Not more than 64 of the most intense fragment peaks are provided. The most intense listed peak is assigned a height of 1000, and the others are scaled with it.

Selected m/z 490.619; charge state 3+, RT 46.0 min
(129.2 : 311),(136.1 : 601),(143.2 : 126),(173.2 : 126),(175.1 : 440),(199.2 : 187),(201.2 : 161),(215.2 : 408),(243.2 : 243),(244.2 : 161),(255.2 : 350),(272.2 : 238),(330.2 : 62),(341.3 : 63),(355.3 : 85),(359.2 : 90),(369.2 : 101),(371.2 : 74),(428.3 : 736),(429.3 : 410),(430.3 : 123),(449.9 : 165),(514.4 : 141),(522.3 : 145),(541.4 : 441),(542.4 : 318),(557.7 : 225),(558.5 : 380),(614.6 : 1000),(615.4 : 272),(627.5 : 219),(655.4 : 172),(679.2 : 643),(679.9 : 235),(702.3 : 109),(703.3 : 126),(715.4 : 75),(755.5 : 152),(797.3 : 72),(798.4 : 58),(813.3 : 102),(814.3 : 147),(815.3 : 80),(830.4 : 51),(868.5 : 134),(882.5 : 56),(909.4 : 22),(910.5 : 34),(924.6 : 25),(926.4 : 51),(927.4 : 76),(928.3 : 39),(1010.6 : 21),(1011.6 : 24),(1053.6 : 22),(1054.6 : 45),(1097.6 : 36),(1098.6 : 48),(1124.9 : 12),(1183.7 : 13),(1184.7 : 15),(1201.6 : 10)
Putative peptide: LTIVNSSVLDRPR
Match confidence: 0.99
Modified residues: none | Formula: C63H112N20O20 | Share of listed intensity explained: 36% | Protein: Sortilin-related receptor (Sorl1, O88307) | Measured neutral mass: 1468.835 Da | Stretches of unproven order: I3-N5, L9-D10
Marked peaks:
y(1) 175.1
y(2) 272.2
y(3) 428.3
y(6) 755.5
y(12)++ 679.2
b(2) 215.2
b(5) 541.4
b(7) 715.4
b(8) 814.3
y(2)-NH3 255.2
y(6)-H2O++ 369.2
b(9)-NH3 910.5
y(9)++ or b(10)++ 522.3
b(8) iso1 815.3

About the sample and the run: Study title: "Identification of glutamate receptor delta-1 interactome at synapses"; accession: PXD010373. In terms of species, the sample is from Mus musculus. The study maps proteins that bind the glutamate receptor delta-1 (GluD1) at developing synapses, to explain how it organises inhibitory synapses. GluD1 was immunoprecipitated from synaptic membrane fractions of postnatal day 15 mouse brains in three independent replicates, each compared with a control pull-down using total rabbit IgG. Digested with trypsin. Mass spectrometer Orbitrap Fusion Lumos, fragmentation HCD. MS2 resolution: low (0.5 m/z tolerance).